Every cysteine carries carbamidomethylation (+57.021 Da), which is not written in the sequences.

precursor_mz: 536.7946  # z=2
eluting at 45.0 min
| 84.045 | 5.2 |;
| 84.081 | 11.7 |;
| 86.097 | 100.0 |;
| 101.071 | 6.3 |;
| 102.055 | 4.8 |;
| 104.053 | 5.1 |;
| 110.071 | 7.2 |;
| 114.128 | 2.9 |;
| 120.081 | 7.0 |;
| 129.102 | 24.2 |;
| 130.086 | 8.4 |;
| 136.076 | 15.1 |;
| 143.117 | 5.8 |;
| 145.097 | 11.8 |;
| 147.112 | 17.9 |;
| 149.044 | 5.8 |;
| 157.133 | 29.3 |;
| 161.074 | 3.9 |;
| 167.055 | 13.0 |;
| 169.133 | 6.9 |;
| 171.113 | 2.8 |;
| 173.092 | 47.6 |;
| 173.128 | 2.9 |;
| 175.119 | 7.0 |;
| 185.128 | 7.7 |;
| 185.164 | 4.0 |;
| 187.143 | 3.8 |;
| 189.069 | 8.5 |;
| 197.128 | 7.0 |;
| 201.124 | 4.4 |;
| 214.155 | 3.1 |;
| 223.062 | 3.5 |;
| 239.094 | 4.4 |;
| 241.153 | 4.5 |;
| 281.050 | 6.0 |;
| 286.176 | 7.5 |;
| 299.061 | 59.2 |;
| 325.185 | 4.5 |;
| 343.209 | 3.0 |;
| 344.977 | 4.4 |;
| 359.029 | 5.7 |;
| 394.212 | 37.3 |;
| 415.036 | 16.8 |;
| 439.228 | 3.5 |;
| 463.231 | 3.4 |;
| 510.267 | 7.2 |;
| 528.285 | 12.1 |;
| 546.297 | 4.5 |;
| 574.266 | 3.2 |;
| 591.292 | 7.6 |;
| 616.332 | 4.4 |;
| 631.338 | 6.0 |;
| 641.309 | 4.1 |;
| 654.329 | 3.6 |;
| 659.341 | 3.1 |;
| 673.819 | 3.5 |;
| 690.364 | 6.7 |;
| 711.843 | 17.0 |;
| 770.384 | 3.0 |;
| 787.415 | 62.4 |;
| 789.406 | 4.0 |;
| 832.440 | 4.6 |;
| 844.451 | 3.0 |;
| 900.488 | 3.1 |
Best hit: TAIPVQNAMK, 0.99
Modified residues: none; Chemical formula: C46H81N13O14S; Precursor mass error: -0.0 ppm; Cleavages seen: 6 of 9; Measured neutral mass: 1071.575 Da
Explained peaks:
86.097 immonium L/I
787.415 y7
173.092 b2
394.212 y7++
157.133 int(AI-CO)
129.102 y1-H2O
147.112 y1
528.285 precursor-NH3++
145.097 a2
84.081 immonium K-NH3
130.086 y1-NH3
185.128 int(AI)
591.292 y5
286.176 b3
510.267 int(PVQNA)
197.128 int(PV)
169.133 int(PV-CO)
690.364 y6
101.071 immonium Q
84.045 immonium Q-NH3
104.053 immonium M
325.185 int(PVQ)
641.309 int(PVQNAM)
439.228 int(PVQN)
463.231 y4
574.266 y5-NH3
900.488 y8
770.384 y7-NH3

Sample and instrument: The protein sample was treated with trypsin for digestion.